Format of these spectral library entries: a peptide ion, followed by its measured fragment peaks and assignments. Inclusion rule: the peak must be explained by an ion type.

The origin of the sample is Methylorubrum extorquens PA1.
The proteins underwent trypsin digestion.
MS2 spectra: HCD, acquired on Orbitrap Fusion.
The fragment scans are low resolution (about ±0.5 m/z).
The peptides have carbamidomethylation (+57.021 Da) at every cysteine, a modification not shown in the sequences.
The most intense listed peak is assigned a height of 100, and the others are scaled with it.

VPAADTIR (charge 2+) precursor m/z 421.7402
169.11:33 "a2"
175.17:8 "y1"
197.13:9 "b2"
240.18:4 "a3"
372.24:100 "y7++ or y3-NH3"
389.37:18 "y3"
390.20:3 "y3 13C"
504.37:7 "y4"
575.37:37 "y5"
576.37:16 "y5 13C"
646.39:69 "y6"
647.42:15 "y6 13C"
743.48:13 "y7"
Confidence: very strong